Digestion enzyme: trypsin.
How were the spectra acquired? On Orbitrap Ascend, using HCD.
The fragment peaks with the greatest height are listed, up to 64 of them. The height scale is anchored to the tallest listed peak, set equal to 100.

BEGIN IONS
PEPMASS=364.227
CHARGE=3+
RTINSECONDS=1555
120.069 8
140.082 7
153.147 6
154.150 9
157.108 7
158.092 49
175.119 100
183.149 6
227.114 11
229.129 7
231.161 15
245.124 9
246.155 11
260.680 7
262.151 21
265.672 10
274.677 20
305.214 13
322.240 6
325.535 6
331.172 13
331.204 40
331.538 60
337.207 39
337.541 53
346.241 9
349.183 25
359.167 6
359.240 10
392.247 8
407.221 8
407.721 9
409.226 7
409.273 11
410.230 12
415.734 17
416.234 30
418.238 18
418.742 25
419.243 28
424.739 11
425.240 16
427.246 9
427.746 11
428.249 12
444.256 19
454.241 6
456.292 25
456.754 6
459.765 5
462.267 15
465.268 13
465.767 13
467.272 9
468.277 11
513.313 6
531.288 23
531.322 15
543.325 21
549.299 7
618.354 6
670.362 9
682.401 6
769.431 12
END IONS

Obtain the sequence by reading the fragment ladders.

The precursor sits at m/z 364.227 with charge 3+, so the neutral mass is 1089.659 Da.

y ions: C-terminus first, starting mass water plus a proton (19.018):
y1 175.119: +156.101 = R
y2 246.155: +71.036 = A
y3 359.240: +113.085 = L/I
y4 456.292: +97.052 = P
y5 543.325: +87.033 = S
MH+ exceeds the last y ion by 547.34, corresponding to a gap, perhaps R + S, after taking off the terminal +304.21

What the steps support is [gap 547.34]SPLAR; they leave the rest open. Any L could be I.

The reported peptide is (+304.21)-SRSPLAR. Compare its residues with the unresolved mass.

547.34 Da is (+304.21)-SR, whose residues add up to 547.340.
The peptide's calculated mass is 1089.658 Da.

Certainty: confident
Fragment matches:
  175.119 y1
  246.155 y2
  359.240 y3
  456.292 y4
  543.325 y5
  392.247 b1
  274.677 b2²⁺
  157.108 y1-H2O
  158.092 y1-NH3
  229.129 y2-NH3
  682.401 y6-NH3
  531.322 b2-NH3
  265.672 b2-H2O²⁺
  618.354 b3-NH3
  305.214 tag ion